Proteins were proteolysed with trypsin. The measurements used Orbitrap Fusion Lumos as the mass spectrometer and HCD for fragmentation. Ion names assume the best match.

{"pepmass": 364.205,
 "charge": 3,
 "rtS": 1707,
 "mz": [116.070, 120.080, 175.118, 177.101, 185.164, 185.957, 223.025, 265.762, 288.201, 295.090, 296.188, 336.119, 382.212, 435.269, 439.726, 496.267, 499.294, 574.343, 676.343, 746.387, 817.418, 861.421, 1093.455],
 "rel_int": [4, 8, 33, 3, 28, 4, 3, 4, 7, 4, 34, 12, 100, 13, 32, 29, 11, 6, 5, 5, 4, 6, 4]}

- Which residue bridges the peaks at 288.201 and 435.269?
  The gap comes to 147.068. The residue that fits is phenylalanine (F), residue mass 147.068.

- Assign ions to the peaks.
  175.118 y1 | 288.201 y2 | 435.269 y3 | 296.188 y4^2 | 382.212 y6^2 | 439.726 y7^2 | 496.267 y8^2 | 574.343 y4-NH3 | 746.387 y6-NH3 | 861.421 y7-NH3 | 185.164 a2 | 120.080 immonium F

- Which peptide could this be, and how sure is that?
  1. VLDGDRFLR	confident

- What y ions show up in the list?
  y1, y2, y3, y4, y6, y7 and y8.

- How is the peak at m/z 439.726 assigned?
  m/z 439.726 corresponds to y7^2, i.e. the last 7 residues (DGDRFLR), charge 2+.

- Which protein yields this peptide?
  D-isomer specific 2-hydroxyacid dehydrogenase NAD-binding protein (MSMEI_2469, I7G083), residues 118 to 126.

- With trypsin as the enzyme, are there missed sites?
  The number of missed sites is 1: after R6.